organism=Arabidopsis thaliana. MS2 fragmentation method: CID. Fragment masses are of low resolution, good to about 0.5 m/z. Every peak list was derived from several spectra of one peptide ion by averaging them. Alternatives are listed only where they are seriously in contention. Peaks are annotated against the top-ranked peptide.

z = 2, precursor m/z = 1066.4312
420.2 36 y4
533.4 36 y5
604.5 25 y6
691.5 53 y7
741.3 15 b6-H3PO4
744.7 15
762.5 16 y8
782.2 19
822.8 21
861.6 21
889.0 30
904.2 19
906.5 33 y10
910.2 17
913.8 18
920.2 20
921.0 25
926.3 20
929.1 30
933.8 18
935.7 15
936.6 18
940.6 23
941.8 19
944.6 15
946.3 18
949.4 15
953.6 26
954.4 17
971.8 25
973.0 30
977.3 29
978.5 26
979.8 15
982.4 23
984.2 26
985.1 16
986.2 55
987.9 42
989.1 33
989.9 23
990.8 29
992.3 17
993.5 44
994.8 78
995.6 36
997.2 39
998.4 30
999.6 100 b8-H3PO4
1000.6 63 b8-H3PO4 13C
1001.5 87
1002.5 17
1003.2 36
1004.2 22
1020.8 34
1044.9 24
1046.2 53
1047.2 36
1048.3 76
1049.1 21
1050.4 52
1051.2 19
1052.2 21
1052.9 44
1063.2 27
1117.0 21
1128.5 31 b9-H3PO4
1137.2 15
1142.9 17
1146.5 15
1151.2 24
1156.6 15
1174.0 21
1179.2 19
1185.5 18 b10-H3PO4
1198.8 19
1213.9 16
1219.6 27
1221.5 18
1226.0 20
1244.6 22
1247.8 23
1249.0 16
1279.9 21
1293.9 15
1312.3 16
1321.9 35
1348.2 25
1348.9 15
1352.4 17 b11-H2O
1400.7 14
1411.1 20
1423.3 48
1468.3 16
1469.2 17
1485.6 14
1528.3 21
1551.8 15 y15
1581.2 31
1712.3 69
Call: [Acetyl]-S[Phospho]EIEEEEEEGSASAITGSR (prob. 0.75) or [Acetyl]-SEIEEEEEEGS[Phospho]ASAITGSR (prob. 0.20)
The peaks do not settle the modification site.